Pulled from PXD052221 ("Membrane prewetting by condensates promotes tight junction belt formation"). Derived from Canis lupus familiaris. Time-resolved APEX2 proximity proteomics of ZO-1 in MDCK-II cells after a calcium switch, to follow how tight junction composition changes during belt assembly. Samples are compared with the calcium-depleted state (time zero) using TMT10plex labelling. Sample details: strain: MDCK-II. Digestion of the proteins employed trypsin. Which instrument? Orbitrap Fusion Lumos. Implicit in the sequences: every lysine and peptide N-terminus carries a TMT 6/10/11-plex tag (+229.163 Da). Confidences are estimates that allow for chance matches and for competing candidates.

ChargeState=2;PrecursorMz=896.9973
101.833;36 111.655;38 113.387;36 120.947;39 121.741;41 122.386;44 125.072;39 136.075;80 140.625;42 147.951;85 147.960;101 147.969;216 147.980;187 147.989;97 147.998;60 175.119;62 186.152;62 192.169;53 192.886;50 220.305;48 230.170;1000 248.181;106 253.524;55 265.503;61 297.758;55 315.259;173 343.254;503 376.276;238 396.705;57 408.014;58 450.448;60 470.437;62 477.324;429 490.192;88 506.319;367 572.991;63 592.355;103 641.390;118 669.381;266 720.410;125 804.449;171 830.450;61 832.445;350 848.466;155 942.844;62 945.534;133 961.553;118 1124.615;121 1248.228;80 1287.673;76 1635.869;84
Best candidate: LYYYIQQDTK 99%
Modifications: only the fixed ones; Formula: C79[13C]8H131N15[15N]2O23; Precursor error: -0.7 ppm; Backbone bonds with an ion: 9 of 9; Observed mass: 1791.980 Da; Peptide ends: one end was not made by the enzyme
Annotated peaks:
cleaved tag 230.170
b1 343.254
y2 477.324
b2 506.319
b4 832.445
b3 669.381
y1 376.276
a1 315.259
a4 804.449
y5 848.466
b5 945.534
y4 720.410
y7 1124.615
a3 641.390
y6 961.553
y3 592.355
immonium Y 136.075
y8 1287.673